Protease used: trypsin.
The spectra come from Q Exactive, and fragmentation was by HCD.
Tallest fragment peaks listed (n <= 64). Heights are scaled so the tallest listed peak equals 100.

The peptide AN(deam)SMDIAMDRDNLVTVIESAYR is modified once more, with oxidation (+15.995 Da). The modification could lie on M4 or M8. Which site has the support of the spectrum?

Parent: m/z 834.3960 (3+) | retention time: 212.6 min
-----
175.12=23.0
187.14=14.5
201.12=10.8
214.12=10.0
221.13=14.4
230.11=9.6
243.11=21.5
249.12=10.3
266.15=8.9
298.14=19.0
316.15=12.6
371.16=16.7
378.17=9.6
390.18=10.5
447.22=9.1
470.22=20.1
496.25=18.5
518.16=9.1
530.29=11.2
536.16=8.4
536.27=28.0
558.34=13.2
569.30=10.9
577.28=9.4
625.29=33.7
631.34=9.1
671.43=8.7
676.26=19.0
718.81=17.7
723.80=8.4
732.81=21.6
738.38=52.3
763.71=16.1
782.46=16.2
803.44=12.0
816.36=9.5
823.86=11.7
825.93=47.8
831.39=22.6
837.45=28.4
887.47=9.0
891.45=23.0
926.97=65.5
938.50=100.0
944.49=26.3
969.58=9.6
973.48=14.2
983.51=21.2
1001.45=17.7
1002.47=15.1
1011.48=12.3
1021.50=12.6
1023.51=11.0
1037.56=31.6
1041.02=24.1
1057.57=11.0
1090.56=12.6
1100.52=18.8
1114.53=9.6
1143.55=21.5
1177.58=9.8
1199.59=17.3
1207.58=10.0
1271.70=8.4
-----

The site is M4, and the peptide is written AN(deam)SM(ox)DIAMDRDNLVTVIESAYR. Ion(s) y15++ at 891.45, y16++ at 926.97 and y18++ at 1041.02: match for M4, no match for M8.

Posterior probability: 95%
Peak assignments:
- 175.12: y1+
- 201.12: int. VT
- 496.25: y4+
- 518.16: b5-H2O+
- 536.16: b5+
- 625.29: y5+
- 676.26: b12++
- 723.80: b13-H2O++
- 732.81: b13++
- 738.38: y6+
- 823.86: b15-H2O++
- 825.93: y14++
- 837.45: y7+
- 891.45: y15++
- 926.97: y16++
- 938.50: y8+
- 983.51: y17++
- 1037.56: y9+
- 1041.02: y18++
- 1114.53: y19++